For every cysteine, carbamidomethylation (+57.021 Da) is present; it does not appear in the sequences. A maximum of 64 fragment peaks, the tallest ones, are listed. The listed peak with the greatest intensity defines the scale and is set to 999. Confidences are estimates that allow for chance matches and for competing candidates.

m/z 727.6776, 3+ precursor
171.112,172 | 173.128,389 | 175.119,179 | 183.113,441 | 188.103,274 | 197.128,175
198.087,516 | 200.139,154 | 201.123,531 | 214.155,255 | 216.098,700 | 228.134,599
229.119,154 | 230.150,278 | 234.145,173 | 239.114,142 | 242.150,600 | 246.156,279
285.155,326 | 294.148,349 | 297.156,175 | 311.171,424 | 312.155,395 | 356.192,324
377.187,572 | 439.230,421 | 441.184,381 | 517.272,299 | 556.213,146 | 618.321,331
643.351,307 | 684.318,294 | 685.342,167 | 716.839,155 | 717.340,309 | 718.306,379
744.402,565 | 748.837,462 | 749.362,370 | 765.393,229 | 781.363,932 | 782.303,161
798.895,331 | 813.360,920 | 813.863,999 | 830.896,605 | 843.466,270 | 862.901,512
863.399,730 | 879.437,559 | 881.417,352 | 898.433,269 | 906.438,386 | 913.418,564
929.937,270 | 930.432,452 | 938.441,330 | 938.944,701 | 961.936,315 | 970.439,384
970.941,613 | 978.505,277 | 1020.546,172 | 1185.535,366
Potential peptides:
1. AGINTVEELTNRTPEDM(ox)M(ox)K (near certain)
Modified residues: oxidation on M17 and oxidation on M18; Formula: C88H149N25O35S2; Theoretical neutral mass: 2180.0089 Da; Bond coverage: 10 of 18; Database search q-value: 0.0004; Protein match: DNA-directed RNA polymerase subunit alpha (rpoA, C7GCX5); Taxon: Roseburia intestinalis; Precursor neutral mass: 2180.011 Da
Matched peaks: {"294.148": "y2", "441.184": "y3", "556.213": "y4", "782.303": "y6", "684.318": "y11^2", "748.837": "y12^2", "813.360": "y13^2", "862.901": "y14^2", "913.418": "y15^2", "970.439": "y16^2", "242.150": "b3", "356.192": "b4", "230.150": "y2-CH4SO", "377.187": "y3-CH4SO", "718.306": "y6-CH4SO", "716.839": "y12-CH4SO^2", "781.363": "y13-CH4SO^2", "830.896": "y14-CH4SO^2", "881.417": "y15-CH4SO^2", "938.441": "y16-CH4SO^2", "439.230": "b5-H2O", "214.155": "a3", "285.155": "internal-GIN", "813.863": "y13^2 13C", "863.399": "y14^2 13C", "938.944": "y16-CH4SO^2 13C", "970.941": "y16^2 13C"}

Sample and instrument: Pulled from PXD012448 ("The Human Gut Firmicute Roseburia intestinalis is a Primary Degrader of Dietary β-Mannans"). In terms of species, the sample is from Roseburia intestinalis L1-82. Recorded for this sample: strain: L1-82; genome: PRJNA30005; medium: YCFA with 0.5% acetylated galactoglucomannan; time: mid-exponential phase. The peptides come from proteins digested with trypsin. Instrument: Q Exactive (fragmentation by HCD).